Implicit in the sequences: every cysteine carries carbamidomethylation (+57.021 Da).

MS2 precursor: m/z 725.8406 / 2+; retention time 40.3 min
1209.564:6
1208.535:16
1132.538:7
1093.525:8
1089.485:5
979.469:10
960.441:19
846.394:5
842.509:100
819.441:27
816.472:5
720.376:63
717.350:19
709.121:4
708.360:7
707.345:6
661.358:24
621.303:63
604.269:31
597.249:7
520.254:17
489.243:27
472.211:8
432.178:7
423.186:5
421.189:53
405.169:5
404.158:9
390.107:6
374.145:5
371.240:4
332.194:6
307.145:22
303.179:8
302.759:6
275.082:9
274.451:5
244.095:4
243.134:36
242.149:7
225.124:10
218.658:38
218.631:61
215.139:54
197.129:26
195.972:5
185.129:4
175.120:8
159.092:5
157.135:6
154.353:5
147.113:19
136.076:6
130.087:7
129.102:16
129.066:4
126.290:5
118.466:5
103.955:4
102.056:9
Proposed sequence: LEDNCVVTVNCK [very high]
Matched intensity: 50%; Bond coverage: 10 of 11; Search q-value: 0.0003; Protein: Protein Obscurin (Obsc, A8DYP0); Position in protein: 1682-1693; Precursor neutral mass: 1449.667 Da; Order not fixed by the main ion series: L1-E2
What each peak is: 147.113 [y1]; 307.145 [y2]; 421.189 [y3]; 520.254 [y4]; 621.303 [y5]; 720.376 [y6]; 819.441 [y7]; 979.469 [y8]; 1093.525 [y9]; 1208.535 [y10]; 243.134 [b2]; 472.211 [b4]; 129.102 [y1-H2O]; 130.087 [y1-NH3]; 404.158 [y3-NH3]; 604.269 [y5-NH3]; 225.124 [b2-H2O]; 215.139 [a2]; 275.082 [internal NC]; 390.107 [internal DNC]; 102.056 [immonium E]

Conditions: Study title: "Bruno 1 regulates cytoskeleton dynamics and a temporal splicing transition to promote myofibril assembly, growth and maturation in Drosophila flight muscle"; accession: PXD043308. Taxonomy: Drosophila melanogaster. Conditions of this sample: material: flight muscle. The digesting enzyme was trypsin. Acquisition: HCD on Q Exactive HF.